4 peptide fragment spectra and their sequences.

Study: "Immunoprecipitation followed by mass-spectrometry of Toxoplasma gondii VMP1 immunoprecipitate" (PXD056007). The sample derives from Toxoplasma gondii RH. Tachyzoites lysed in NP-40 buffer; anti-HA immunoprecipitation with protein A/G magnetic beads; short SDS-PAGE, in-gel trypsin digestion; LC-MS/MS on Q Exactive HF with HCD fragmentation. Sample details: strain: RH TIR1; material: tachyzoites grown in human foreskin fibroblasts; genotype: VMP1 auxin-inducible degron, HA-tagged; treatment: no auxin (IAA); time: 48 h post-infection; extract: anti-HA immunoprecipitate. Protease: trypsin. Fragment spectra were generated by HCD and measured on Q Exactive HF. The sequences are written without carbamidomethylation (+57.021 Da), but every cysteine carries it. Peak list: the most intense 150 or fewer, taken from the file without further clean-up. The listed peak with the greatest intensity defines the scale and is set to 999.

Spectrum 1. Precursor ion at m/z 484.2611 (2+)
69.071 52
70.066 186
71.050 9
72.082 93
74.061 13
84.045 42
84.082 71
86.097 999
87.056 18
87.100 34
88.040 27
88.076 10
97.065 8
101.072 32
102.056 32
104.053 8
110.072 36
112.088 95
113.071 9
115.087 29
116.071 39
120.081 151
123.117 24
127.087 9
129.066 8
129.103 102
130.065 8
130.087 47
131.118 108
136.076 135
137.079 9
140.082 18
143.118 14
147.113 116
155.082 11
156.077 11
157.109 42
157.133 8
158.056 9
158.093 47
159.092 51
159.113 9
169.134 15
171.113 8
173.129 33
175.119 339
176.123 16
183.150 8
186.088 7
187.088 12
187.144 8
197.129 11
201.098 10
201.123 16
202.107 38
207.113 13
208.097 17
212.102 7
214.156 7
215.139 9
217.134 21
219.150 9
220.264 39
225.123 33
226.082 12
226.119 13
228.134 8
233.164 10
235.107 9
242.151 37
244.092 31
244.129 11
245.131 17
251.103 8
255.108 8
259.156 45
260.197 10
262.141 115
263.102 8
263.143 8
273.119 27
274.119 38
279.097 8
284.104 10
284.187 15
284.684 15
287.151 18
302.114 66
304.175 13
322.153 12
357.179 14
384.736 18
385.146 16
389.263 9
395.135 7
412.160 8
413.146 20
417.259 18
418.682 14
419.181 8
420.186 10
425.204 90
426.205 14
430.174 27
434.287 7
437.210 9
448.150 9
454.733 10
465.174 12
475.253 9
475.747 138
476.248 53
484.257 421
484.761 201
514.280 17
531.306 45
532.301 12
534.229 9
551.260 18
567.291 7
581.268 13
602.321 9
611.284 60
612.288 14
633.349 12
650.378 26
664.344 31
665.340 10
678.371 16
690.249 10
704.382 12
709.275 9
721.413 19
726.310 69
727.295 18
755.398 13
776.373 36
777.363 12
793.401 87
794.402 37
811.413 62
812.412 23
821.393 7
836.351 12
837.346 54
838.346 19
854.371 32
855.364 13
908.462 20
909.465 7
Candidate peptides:
- RFLNFDR [99%]
Matched intensity: 52%; Cleavages seen: 6 of 6; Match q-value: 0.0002
Fragment matches: imm. L/I (86.097), precursor^2 (484.257), y1 (175.119), precursor^2+i (484.761), imm. F (120.081), precursor-NH3^2 (475.747), imm. R-NH3 (112.088), b6 (793.401), y6 (811.413), precursor-NH3^2+i (476.248), y1-NH3 (158.093), b4 (531.306), y1-H2O (157.109), b6+i (794.402), b6-NH3 (776.373), imm. L/I+i (87.100), y5 (664.344), y2-NH3 (273.119), imm. D (88.040), a5 (650.378), y6+i (812.412), b3 (417.259), imm. N (87.056), b2-NH3 (287.151), y4 (551.260), b4-NH3 (514.280), b5 (678.371), y1+i (176.123), b2 (304.175), y3-NH3 (420.186), a3 (389.263), y4-NH3 (534.229), precursor-H2O^2 (475.253), FD-CO internal (235.107), y3 (437.210), FD internal (263.102), LN internal (228.134)

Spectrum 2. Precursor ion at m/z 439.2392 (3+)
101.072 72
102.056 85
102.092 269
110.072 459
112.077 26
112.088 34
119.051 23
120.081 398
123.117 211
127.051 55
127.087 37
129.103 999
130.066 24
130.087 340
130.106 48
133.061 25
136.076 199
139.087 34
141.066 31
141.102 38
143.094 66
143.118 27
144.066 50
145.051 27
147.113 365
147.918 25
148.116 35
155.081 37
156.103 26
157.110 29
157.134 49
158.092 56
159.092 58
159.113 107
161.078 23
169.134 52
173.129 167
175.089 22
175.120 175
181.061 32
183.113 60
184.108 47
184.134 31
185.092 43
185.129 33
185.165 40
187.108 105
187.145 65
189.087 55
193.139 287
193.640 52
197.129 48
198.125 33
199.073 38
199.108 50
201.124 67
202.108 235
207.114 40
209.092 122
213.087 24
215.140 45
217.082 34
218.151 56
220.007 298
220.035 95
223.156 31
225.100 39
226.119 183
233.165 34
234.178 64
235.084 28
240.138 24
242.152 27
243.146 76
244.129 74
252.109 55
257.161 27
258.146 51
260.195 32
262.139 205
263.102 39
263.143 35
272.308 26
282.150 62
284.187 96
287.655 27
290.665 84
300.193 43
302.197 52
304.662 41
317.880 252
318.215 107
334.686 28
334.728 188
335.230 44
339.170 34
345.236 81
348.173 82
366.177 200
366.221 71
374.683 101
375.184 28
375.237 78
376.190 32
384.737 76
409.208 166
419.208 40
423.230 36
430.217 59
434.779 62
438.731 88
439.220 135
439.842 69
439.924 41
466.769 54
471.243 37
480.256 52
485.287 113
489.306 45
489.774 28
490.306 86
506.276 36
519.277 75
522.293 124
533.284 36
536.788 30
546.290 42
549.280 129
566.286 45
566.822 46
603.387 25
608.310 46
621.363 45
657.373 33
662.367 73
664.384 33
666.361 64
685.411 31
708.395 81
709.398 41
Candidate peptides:
- DKLNHSVLFDK [99%]
Matched intensity: 35%; Cleavages seen: 9 of 10; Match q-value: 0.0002
Fragment matches: y1-H2O (129.103), imm. H (110.072), imm. F (120.081), y1 (147.113), y1-NH3 (130.087), y2 (262.139), b2-H2O (226.119), y3 (409.208), y4 (522.293), b6^2 (348.173), y6 (708.395), b9-NH3^2 (519.277), b2 (244.129), y8^2 (480.256), y1-H2O+i (130.106), b5 (608.310), y5 (621.363), SVL internal (300.193), y6+i (709.398), b5^2 (304.662), y8-H2O^2 (471.243), y7^2 (423.230), y1+i (148.116), y2+i (263.143), b6-H2O^2 (339.170), LFD internal (376.190), y9^2 (536.788)

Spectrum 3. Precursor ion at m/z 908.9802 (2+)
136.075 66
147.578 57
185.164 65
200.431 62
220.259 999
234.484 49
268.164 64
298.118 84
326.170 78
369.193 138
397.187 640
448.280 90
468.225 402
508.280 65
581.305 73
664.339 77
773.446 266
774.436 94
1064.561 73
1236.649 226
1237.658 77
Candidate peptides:
- [Gln->pyro-Glu]-QWVAITAYQPIDTVTK [90%]
Matched intensity: 61%; Cleavages seen: 7 of 15; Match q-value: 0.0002; Species: Toxoplasma gondii
Fragment matches: b3 (397.187), b4 (468.225), y7 (773.446), y11 (1236.649), a3 (369.193), y4 (448.280), b2 (298.118), PID internal (326.170), b6-H2O (664.339), y11+i (1237.658), b5 (581.305), y9 (1064.561), imm. Y (136.075)

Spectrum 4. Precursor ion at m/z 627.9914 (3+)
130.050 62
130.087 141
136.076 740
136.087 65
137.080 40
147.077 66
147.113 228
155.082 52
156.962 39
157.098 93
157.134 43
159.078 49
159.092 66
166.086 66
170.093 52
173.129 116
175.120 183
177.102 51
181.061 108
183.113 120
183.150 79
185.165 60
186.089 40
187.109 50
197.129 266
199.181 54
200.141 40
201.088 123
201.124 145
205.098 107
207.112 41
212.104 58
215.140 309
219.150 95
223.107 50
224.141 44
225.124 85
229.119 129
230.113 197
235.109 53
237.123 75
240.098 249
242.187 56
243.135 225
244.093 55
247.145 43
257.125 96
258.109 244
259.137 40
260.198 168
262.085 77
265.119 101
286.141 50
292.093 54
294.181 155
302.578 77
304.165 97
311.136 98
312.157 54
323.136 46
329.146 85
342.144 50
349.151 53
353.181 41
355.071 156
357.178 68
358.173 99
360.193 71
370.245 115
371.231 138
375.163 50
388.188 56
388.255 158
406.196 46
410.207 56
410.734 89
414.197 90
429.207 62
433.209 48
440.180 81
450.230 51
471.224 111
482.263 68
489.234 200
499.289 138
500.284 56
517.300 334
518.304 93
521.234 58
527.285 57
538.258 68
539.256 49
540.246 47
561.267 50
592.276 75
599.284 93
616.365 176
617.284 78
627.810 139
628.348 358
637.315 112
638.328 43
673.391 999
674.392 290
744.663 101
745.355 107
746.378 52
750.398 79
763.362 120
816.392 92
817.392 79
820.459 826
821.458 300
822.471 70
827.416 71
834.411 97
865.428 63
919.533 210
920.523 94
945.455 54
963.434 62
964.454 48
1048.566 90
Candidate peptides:
- ELYTQQAEVFGVEQLK [99%]
Matched intensity: 65%; Cleavages seen: 12 of 15; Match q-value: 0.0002
Fragment matches: y6 (673.391), y7 (820.459), imm. Y (136.076), y4 (517.300), a2 (215.140), y7+i (821.458), y6+i (674.392), EQ-H2O internal (240.098), EQ internal (258.109), y1 (147.113), b2 (243.135), y8 (919.533), b4-H2O (489.234), TQ internal (230.113), y5 (616.365), y2 (260.198), y3 (388.255), EV-CO internal (201.124), y1-NH3 (130.087), y3-NH3 (371.231), y4-H2O (499.289), EV internal (229.119), AE internal (201.088), b6 (763.362), y3-H2O (370.245), FG internal (205.098), b6-H2O (745.355), YT internal (265.119), TQQ internal (358.173), QAE-H2O internal (311.136), b7 (834.411), VFG internal (304.165), QQ internal (257.125), VF-CO internal (219.150), GV internal (157.098), y4+i (518.304), b7-H2O (816.392), y9 (1048.566), GVEQ internal (414.197), y7^2 (410.734), b2-H2O (225.124), QAE internal (329.146), b7-H2O+i (817.392), b5-H2O (617.284), YT-CO internal (237.123), VEQ internal (357.178), TQQA internal (429.207), b8 (963.434), TQ-H2O internal (212.104), YTQQ internal (521.234), b3-H2O (388.188), y2-H2O (242.187), FG-CO internal (177.102), GVE internal (286.141), EVFG internal (433.209), b3 (406.196), VF internal (247.145), imm. Y+i (137.080)